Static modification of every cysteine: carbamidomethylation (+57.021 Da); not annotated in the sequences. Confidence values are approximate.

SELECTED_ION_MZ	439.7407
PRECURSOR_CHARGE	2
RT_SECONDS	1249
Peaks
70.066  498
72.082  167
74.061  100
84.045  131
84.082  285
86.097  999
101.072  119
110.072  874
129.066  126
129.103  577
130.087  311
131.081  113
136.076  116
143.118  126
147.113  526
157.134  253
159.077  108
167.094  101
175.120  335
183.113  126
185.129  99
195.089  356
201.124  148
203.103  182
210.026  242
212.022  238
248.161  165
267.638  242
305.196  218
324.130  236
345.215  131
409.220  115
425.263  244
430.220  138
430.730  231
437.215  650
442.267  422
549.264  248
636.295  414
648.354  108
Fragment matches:
| m/z | ion |
|---|---|
| 70.066 | immonium P |
| 74.061 | immonium T |
| 84.045 | immonium E-H2O |
| 84.082 | immonium K-NH3 |
| 86.097 | immonium L/I |
| 110.072 | immonium H |
| 129.103 | y1-H2O+ |
| 130.087 | y1-NH3+ |
| 147.113 | y1+ |
| 167.094 | a2+ |
| 195.089 | b2+ |
| 248.161 | y2+ |
| 267.638 | b5++ |
| 324.130 | b3+ |
| 345.215 | y3+ |
| 409.220 | a4+ |
| 437.215 | b4+ |
| 442.267 | y4+ |
Best hit: HGEIPPTK 99%
Modifications: none
Calculated monoisotopic mass: 877.4658 Da
Backbone bonds with an ion: 6 of 7
Source protein: Nodulation protein E (KAS, D8LRQ2)
Species: Ectocarpus siliculosus
Precursor neutral mass: 877.467 Da
Order not fixed by the main ion series: H1-G2

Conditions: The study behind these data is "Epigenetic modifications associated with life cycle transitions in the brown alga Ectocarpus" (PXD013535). The origin of the sample is Ectocarpus siliculosus. The sample: strain: Ec32; material: histones from isolated nuclei; extract: acid-extracted histones, SDS-PAGE gel band, protease digest. The proteins had been digested by trypsin. Fragmentation by HCD; spectra measured on Q Exactive HF-X.